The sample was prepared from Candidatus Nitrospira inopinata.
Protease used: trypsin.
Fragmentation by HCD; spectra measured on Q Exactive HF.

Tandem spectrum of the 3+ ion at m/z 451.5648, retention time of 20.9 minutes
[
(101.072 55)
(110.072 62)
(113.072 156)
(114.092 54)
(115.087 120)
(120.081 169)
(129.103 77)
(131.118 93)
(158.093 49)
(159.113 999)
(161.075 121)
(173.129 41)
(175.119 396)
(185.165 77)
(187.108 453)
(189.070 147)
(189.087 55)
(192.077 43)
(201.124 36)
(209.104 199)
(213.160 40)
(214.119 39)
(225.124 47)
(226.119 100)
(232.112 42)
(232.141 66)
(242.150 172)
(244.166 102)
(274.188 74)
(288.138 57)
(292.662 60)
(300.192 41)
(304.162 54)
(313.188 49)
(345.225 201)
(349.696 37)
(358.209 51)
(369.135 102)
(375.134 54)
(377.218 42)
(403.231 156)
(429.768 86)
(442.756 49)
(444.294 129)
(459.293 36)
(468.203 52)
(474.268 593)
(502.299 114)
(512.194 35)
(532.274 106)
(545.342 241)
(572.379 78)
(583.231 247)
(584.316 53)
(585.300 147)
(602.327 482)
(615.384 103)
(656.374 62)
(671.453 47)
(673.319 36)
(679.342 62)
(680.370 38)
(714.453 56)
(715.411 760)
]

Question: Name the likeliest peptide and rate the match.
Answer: AHC[Carbamidomethyl]VDPQTVLGR (0.99)

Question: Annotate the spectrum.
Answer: y1+ = 175.12, b5+ = 583.23, y5+ = 545.34, y3+ = 345.23, b2+ = 209.10, y4+ = 444.29, b3+ = 369.14, y2+ = 232.14, y6-NH3+ = 656.37, imm. H = 110.07, imm. Q = 101.07, internal C[Carbamidomethyl]VD = 375.13, b4+ = 468.20, y1-NH3+ = 158.09, y7-NH3++ = 377.22, internal HC[Carbamidomethyl]VD = 512.19
Another precursor seems to contribute: SVLQAVER (2+, m/z 451.26): b2+ = 187.11, b3+ = 300.19, y2+ = 304.16, y3+ = 403.23, y4+ = 474.27, y5+ = 602.33, y6+ = 715.41